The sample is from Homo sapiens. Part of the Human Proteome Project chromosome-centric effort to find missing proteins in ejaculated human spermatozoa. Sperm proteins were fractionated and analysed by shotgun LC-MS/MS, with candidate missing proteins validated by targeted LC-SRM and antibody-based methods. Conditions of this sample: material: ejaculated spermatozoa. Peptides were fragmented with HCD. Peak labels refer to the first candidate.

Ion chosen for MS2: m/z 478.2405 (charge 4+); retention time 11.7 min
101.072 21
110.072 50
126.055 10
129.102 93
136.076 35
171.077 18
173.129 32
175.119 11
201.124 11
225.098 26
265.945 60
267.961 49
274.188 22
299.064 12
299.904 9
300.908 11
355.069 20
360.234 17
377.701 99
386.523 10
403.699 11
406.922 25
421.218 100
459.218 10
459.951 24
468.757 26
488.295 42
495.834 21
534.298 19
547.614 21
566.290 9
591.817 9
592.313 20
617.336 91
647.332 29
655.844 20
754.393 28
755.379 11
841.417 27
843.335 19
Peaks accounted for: 175.119 y1 +R, 360.234 y3 +KG, 488.295 y4 +Q, 617.336 y5 +E, 754.393 y6 +H, 377.701 y6++, 841.417 y7 +S, 421.218 y7++, 534.298 y9++ +LL, 591.817 y10++ +D, 655.844 y11++ +Q, 547.614 y14+++ +DSK, 468.757 y8-H2O++, 647.332 y11-NH3++, 171.077 a2, 173.129 LS-CO internal, 201.124 LS internal, 225.098 SH internal, 459.218 DSKQ internal, 101.072 imm. Q, 110.072 imm. H
Peptide matches:
- [-17.0265]-QSADSKQDLLSHEQKGR, 0.99
Mods: cyclisation to pyroglutamate on the N-terminus
Formula: C78H128N26O30
Precursor error: +2.1 ppm
Share of listed intensity explained: 60%
Backbone bonds with an ion: 10 of 16
From protein: Semenogelin-2 (SEMG2, Q02383)
Organism: Homo sapiens
Neutral mass: 1908.933 Da
Residues whose order the peaks leave open: Q1-A3, D4-K6, K15-G16